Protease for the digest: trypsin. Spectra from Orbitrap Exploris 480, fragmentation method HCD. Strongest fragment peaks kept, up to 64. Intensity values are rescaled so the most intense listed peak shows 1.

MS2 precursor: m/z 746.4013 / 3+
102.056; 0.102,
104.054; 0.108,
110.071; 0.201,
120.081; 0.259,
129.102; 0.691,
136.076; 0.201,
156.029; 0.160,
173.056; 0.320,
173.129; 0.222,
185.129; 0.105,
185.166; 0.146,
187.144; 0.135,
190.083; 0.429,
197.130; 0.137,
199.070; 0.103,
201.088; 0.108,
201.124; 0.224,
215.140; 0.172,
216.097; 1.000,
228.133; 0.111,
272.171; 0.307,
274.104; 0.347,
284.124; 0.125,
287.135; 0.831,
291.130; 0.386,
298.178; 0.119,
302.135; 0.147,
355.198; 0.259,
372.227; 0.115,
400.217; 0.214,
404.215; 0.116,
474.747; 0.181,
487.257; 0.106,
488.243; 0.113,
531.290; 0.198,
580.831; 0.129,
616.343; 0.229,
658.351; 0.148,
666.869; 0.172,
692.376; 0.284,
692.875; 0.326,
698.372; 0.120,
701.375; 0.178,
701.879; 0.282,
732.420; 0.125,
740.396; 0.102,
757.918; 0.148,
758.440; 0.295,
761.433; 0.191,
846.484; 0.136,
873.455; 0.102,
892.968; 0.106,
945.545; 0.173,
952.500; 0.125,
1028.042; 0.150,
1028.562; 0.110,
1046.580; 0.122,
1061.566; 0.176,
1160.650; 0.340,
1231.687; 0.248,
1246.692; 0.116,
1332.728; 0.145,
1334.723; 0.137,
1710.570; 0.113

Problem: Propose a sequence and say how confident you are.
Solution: TNALSYAARLVATSIAETLTNG
Confidence: confident, 99%

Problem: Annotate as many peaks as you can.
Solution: 102.06 [E immonium], 136.08 [Y immonium], 173.06 [y(2)-NH3], 173.13 [int(LS-CO)], 185.13 [int(AL)], 187.14 [int(TL-CO)], 190.08 [y(2)], 197.13 [int(TL-H2O)], 199.07 [b(2)-NH3], 201.09 [int(AE)], 201.12 [int(LS)], 215.14 [int(TL)], 216.10 [b(2)], 274.10 [y(3)-NH3], 284.12 [int(AET-H2O)], 287.14 [b(3)], 291.13 [y(3)], 302.14 [int(AET)], 372.23 [a(4)], 400.22 [b(4)], 404.22 [y(4)], 474.75 [b(9)²⁺], 487.26 [b(5)], 488.24 [y(5)-NH3], 531.29 [b(10)²⁺], 580.83 [b(11)²⁺], 616.34 [b(12)²⁺], 658.35 [b(13)-NH3²⁺], 666.87 [b(13)²⁺], 701.38 [b(14)-H2O²⁺], 701.88 [b(14)-NH3²⁺], 740.40 [precursor-H2O³⁺], 757.92 [b(15)-H2O²⁺], 1061.57 [b(10)], 1160.65 [b(11)], 1231.69 [b(12)], 1332.73 [b(13)]

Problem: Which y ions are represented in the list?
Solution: y2, y3 and y4.

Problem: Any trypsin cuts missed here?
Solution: Yes; the enzyme missed 1, after R9.

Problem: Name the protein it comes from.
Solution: Lipopolysaccharide-assembly (Amuc_0609, B2UPG9), residues 150 to 171.

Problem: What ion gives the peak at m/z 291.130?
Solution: The annotation at m/z 291.130 is y(3), which stands for the last 3 residues (TNG), charge 1+.